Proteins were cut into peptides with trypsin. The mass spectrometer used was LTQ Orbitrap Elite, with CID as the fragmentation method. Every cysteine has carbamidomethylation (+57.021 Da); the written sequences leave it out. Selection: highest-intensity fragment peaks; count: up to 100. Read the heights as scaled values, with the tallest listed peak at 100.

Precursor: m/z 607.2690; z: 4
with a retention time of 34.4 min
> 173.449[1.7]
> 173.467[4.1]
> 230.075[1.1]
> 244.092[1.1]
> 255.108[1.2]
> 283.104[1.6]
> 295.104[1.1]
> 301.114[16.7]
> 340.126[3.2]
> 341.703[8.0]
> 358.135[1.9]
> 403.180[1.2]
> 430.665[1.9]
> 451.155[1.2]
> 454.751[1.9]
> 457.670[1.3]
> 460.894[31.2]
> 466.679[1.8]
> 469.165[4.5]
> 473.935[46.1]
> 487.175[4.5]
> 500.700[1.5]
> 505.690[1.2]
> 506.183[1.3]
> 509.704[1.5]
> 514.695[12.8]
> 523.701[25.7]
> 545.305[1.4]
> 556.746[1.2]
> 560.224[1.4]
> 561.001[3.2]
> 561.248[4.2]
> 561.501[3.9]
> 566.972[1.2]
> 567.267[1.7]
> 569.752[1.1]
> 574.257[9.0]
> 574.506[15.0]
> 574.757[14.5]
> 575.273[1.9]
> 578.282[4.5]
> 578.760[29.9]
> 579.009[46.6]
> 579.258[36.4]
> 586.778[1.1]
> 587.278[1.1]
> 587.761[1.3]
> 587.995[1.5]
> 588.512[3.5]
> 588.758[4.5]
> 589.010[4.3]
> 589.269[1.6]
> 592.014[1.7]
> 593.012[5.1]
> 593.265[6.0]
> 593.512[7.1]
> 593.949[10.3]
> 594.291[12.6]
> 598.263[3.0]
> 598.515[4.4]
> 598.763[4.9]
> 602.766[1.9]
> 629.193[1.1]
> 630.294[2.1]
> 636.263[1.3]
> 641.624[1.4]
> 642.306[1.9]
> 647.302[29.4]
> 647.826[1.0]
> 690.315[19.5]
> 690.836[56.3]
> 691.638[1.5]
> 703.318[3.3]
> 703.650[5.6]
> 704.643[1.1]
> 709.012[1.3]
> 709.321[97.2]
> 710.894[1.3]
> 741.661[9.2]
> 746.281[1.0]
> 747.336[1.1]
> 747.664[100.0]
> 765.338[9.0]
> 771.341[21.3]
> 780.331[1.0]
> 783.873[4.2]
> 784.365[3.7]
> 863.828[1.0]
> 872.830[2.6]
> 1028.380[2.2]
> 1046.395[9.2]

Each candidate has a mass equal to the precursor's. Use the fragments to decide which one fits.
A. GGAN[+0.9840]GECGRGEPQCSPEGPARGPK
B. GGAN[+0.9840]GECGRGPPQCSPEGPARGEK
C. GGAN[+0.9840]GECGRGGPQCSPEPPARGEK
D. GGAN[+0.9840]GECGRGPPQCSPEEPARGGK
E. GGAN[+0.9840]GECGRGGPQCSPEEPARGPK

(A)

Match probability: 0.95
What each peak is: int(GAN[+0.9840]) at 244.092, b4-H2O at 283.104, b4 at 301.114, b5-H2O at 340.126, y7 2+ at 341.703, b5 at 358.135, b9 2+ at 430.665, y9 2+ at 454.751, y13 3+ at 460.894, b6-H2O at 469.165, b6 at 487.175, b11-H2O 2+ at 514.695, b11 2+ at 523.701, y21 4+ at 561.001, y21 4+ isotope at 561.248, y21 4+ 2nd isotope at 561.501, y11 2+ at 578.282, y22 4+ at 578.760, y22 4+ isotope at 579.009, y22 4+ 2nd isotope at 579.258, y23 4+ at 593.012, y23 4+ isotope at 593.265, y23 4+ 2nd isotope at 593.512, y17 3+ at 593.949, prec-H2O 4+ at 602.766, b7-H2O at 629.193, b13 2+ at 636.263, y12 2+ at 642.306, y18 3+ at 647.302, y19 3+ at 690.315, y13 2+ at 690.836, y20 3+ at 709.321, y21 3+ at 747.664, y22 3+ at 771.341, y15 2+ at 783.873, b17-H2O 2+ at 863.828, b17 2+ at 872.830, b11-H2O at 1028.380, b11 at 1046.395